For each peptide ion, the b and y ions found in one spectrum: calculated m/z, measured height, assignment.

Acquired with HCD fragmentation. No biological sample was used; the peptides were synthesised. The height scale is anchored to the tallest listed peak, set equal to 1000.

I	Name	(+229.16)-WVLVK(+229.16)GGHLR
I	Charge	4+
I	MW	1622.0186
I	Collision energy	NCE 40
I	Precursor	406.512
mass	I	annotation
175.119	340	y1
213.135	80	y3++
241.645	20	y4++
270.156	30	y5++
288.203	170	y2
299.526	20	y6+++
416.250	1000	b1
425.262	70	y3
448.785	620	y6++
482.283	50	y4
498.319	350	y7++
515.318	990	b2
539.305	250	y5
542.868	20	b5++
554.861	90	y8++
571.379	30	b6++
604.395	10	y9++
628.402	270	b3
727.470	10	b4

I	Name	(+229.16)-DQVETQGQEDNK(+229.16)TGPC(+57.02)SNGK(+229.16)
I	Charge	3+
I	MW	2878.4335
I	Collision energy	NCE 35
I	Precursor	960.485
mass	I	annotation
345.197	540	b1
376.276	120	y1
433.297	250	y2
473.256	400	b2
547.340	130	y3
572.324	380	b3
634.372	190	y4
701.367	480	b4
703.895	120	y9++
760.916	1000	y10++
802.414	170	b5
818.430	150	y11++
882.951	160	y12++
891.456	340	y6
915.965	310	b12++
930.473	230	b6
946.980	70	y13++
948.477	660	y7
966.489	240	b13++
975.491	280	y14++
987.494	60	b7
995.000	100	b14++
1039.521	110	y15++
1049.525	450	y8
1090.044	190	y16++
1115.553	140	b8
1154.566	200	y17++
1204.100	120	y18++
1224.079	120	b18++
1244.596	150	b9
1268.129	110	y19++
1359.623	440	b10

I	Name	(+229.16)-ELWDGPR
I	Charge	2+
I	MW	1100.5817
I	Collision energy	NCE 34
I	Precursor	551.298
mass	I	annotation
175.119	110	y1
272.172	20	y2
329.193	1000	y3
359.213	110	b1
472.297	110	b2
630.299	20	y5
658.376	60	b3
743.383	50	y6
773.403	720	b4
830.425	90	b5

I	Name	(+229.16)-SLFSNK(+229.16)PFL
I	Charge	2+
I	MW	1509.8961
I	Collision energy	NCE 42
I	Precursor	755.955
mass	I	annotation
279.170	110	y2
317.202	1000	b1
376.223	80	y3
430.286	700	b2
568.347	330	b6++
577.355	500	b3
616.874	60	b7++
664.387	340	b4
690.408	80	b8++
733.481	190	y4
778.430	380	b5
847.524	70	y5
934.556	170	y6
1081.624	120	y7
1194.708	70	y8

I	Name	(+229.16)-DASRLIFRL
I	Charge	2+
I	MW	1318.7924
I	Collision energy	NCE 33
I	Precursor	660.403
mass	I	annotation
288.203	10	y2
345.197	110	b1
416.234	10	b2
435.271	20	y3
443.271	10	b6++
488.309	720	y8++
516.806	20	b7++
548.355	20	y4
594.856	1000	b8++
975.610	30	y8
1032.604	20	b7

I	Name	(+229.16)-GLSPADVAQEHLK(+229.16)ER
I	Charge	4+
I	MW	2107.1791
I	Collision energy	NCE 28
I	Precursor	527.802
mass	I	annotation
175.119	26	y1
331.213	13	y3++
387.755	26	y4++
390.226	26	y7+++
400.276	79	b2
413.905	158	y8+++
446.928	197	y9+++
456.285	118	y5++
485.270	118	y10+++
487.308	658	b3
541.300	237	y12+++
570.311	26	y13+++
584.835	474	y7++
620.354	1000	y8++
645.363	26	b14+++
655.398	92	b5
669.888	263	y9++
727.402	579	y10++
762.920	171	y11++
770.425	395	b6
811.447	39	y12++
869.493	39	b7

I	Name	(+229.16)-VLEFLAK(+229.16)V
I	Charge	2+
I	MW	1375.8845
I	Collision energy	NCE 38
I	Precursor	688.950
mass	I	annotation
329.239	1000	b1
330.236	120	y4++
442.323	430	b2
475.344	350	y2
546.381	450	y3
571.365	800	b3
630.410	440	b7++
659.465	340	y4
718.434	510	b4
806.534	390	y5
831.518	390	b5
902.555	290	b6
935.576	280	y6
1048.660	550	y7

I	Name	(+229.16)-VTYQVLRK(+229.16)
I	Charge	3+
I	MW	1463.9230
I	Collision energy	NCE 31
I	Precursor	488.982
mass	I	annotation
266.692	53	y2++
323.234	85	y3++
329.239	372	b1
372.768	74	y4++
376.276	1000	y1
430.286	426	b2
436.798	43	y5++
518.329	160	y6++
545.335	383	b7++
568.853	925	y7++
593.350	681	b3
721.408	989	b4
820.477	521	b5
933.561	85	b6

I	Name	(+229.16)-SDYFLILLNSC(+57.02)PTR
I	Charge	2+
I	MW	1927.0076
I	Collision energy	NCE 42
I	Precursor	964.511
mass	I	annotation
175.119	290	y1
276.167	20	y2
317.202	150	b1
373.219	190	y3
432.229	1000	b2
533.250	60	y4
595.292	390	b3
620.282	60	y5
734.325	80	y6
742.361	530	b4
847.409	100	y7
855.445	500	b5
960.493	90	y8
968.529	240	b6
1073.577	70	y9
1081.613	80	b7
1186.661	50	y10
1496.793	30	y12

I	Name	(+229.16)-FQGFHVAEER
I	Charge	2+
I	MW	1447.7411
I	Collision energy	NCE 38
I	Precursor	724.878
mass	I	annotation
175.119	900	y1
304.162	990	y2
377.239	480	b1
423.727	1000	b5++
433.204	80	y3
473.261	320	b6++
504.241	200	y4
505.297	320	b2
508.779	200	b7++
562.319	350	b3
573.301	170	b8++
603.310	180	y5
637.822	70	b9++
709.387	940	b4
740.369	230	y6
846.446	620	b5
887.437	80	y7
944.458	330	y8
945.514	310	b6
1016.552	170	b7
1072.517	300	y9
1145.594	160	b8
1274.637	210	b9

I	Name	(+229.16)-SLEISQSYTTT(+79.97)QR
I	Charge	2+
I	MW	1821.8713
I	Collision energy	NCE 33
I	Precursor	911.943
mass	I	annotation
175.119	500	y1
303.178	1000	y2
317.202	420	b1
430.286	250	b2
559.329	730	b3
672.413	480	b4
759.445	220	b5
887.504	250	b6
974.536	240	b7
1137.599	120	b8
1238.647	160	b9

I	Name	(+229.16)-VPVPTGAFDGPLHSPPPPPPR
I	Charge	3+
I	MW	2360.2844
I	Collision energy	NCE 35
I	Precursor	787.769
mass	I	annotation
175.119	50	y1
233.642	10	y4++
272.172	20	y2
282.169	40	y5++
329.239	530	b1
330.695	70	y6++
369.224	60	y3
379.221	90	y7++
426.291	40	b2
466.277	140	y4
491.267	20	y9++
525.360	330	b3
563.330	270	y5
624.846	50	y12++
660.383	270	y6
723.460	40	b5
755.894	10	y14++
757.436	1000	y7
759.419	140	b13++
780.482	60	b6
802.935	80	b14++
844.468	480	y8
851.519	120	b7
918.973	80	y18++
981.526	140	y9
998.587	40	b8
1017.034	30	y20++
1094.611	40	y10
1113.614	210	b9
1170.636	200	b10
1191.663	40	y11
1248.685	100	y12
1267.688	20	b11
1363.712	40	y13
1380.772	130	b12
1510.780	20	y14
1836.939	20	y18

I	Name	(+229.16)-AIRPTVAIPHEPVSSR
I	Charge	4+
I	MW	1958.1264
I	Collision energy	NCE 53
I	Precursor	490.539
mass	I	annotation
175.119	270	y1
262.151	80	y2
271.140	10	y7+++
273.156	10	y5++
285.700	100	b3++
301.207	160	b1
349.183	250	y3
384.750	180	b5++
414.291	90	b2
434.284	390	b6++
448.251	180	y4
469.803	1000	b7++
526.345	160	b8++
545.304	420	y5
570.393	50	b3
674.347	30	y6
768.493	30	b5
867.561	120	b6
938.598	170	b7
1051.682	20	b8